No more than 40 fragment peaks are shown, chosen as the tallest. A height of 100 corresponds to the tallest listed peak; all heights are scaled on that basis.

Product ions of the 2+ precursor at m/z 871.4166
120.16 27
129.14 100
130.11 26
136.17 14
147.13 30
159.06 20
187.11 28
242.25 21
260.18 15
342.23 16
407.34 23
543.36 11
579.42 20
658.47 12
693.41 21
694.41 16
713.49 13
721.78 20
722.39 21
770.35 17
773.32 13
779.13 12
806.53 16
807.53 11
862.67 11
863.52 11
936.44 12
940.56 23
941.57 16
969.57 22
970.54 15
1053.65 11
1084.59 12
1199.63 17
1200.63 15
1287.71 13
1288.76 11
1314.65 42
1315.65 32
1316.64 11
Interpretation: DALKDDDYLNGDFIK, very high
PTMs: none
Calculated monoisotopic mass: 1740.8206 Da
Error: -1.1 ppm
Explained intensity: 70%
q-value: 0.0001
Source protein: Malate dehydrogenase (A0A913XKD0)
Order not fixed by the main ion series: D1-A2, L3-K4, G11-D12
Annotation: y1+ = 147.13, y2+ = 260.18, y3+ = 407.34, y5+ = 579.42, y6+ = 693.41, y7+ = 806.53, y8+ = 969.57, y9+ = 1084.59, y10+ = 1199.63, y11+ = 1314.65, b2+ = 187.11, b5+ = 543.36, b6+ = 658.47, b7+ = 773.32, b8+ = 936.44, y1-H2O+ = 129.14, y2-H2O+ = 242.25, a2+ = 159.06, parent-H2O++ = 862.67, immonium F = 120.16, immonium Y = 136.17, y7+ 13C = 807.53, y8+ 13C = 970.54, y10+ 13C = 1200.63, y11+ 13C = 1315.65

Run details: The sample analysed here came from Exaiptasia diaphana. Recorded for this sample: material: host tissue fraction (symbionts removed). enzyme=trypsin. Instrument used: Orbitrap Fusion Lumos. Fragmentation used: HCD. The fragment scans are low resolution (about ±0.5 m/z).